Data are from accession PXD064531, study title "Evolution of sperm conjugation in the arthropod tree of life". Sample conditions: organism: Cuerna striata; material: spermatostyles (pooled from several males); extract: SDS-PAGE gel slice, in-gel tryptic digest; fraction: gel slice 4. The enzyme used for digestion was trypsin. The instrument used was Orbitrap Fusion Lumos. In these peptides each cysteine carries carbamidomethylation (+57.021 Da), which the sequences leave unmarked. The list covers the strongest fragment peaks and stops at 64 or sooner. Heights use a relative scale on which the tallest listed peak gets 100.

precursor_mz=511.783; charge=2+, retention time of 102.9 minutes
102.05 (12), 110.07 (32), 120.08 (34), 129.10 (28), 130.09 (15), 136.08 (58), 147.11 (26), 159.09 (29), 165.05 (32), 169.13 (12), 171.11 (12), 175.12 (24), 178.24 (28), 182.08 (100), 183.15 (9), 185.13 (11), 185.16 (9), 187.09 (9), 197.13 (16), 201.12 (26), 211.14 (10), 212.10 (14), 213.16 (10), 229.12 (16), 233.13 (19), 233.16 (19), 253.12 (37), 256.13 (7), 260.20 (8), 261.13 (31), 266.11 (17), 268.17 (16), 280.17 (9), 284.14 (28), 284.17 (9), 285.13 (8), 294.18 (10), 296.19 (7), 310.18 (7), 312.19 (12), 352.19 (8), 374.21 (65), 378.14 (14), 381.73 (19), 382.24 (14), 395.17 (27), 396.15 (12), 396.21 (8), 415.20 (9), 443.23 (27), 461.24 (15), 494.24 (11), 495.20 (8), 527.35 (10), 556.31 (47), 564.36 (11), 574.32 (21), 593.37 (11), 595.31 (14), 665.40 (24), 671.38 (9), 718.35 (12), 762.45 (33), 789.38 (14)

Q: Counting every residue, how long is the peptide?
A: The peptide is 9 residues long.

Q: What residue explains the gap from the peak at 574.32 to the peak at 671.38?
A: The separation is 97.06, consistent with proline (P) at residue mass 97.05.

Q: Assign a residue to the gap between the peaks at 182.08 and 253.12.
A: Here the gap is 71.04, a match for alanine (A) with its residue mass of 71.04.

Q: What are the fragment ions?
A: 182.08 (y1) | 253.12 (y2) | 352.19 (y3) | 762.45 (y7) | 261.13 (b2) | 374.21 (b3) | 461.24 (b4) | 574.32 (b5) | 671.38 (b6) | 197.13 (b2-CH4SO) | 443.23 (b4-H2O) | 556.31 (b5-H2O) | 233.13 (a2) | 268.17 (int PVA) | 136.08 (imm Y)

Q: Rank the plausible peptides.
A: M(ox)ILSLPVAY
How sure: very high, 99%

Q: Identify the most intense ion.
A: m/z 182.08 is assigned as y1, that is, the last residue (Y), charge 1+.

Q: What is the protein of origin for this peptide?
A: Uncharacterized protein (g.23924, A0A1B6GHY0, Cuerna arida), residues 126 to 134.

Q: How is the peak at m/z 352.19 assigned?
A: At m/z 352.19: y3, corresponding to the last 3 residues (VAY), charge 1+.

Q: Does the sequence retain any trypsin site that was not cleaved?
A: None were missed.